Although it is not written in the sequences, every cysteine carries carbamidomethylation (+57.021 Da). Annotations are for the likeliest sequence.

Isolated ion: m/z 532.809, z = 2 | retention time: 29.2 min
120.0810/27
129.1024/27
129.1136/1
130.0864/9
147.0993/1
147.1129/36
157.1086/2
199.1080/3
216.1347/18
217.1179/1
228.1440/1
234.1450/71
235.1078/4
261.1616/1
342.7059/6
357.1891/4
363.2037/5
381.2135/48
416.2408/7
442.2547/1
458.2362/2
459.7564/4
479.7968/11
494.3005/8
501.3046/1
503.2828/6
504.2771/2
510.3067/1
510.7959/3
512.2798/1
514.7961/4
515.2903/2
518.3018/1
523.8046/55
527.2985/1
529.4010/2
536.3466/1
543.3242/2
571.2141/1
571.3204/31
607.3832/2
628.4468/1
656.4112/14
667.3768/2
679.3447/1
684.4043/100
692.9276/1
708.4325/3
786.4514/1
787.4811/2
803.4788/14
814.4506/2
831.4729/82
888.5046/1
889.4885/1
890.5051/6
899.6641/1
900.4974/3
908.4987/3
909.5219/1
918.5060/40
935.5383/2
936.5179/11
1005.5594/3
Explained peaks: {"120.0810": "imm F", "129.1024": "y1-H2O", "129.1136": "a1", "130.0864": "y1-NH3", "147.1129": "y1", "216.1347": "y2-H2O", "217.1179": "y2-NH3", "228.1440": "b2", "234.1450": "y2", "235.1078": "int(FS)", "261.1616": "int(IF)", "342.7059": "b6²⁺", "357.1891": "b3", "363.2037": "y3-H2O", "381.2135": "y3", "416.2408": "b7²⁺", "458.2362": "b4", "459.7564": "b8²⁺", "494.3005": "y4", "523.8046": "prec-H2O²⁺", "543.3242": "a5", "571.3204": "b5", "607.3832": "y5", "656.4112": "a6", "667.3768": "b6-NH3", "684.4043": "b6", "708.4325": "y6", "803.4788": "a7", "814.4506": "b7-NH3", "831.4729": "b7", "890.5051": "y8-H2O", "900.4974": "b8-H2O", "918.5060": "b8"}
Interpretation: RAETLIFSK
Conf.: 0.99
Also possible: -
Calculated mass: 1063.6026 Da
Neutral mass: 1063.603 Da
Residues the ladder does not order: R1-A2

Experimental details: Experimental condition: run type: standard. Ions fragmented via HCD. Material: synthetic peptides.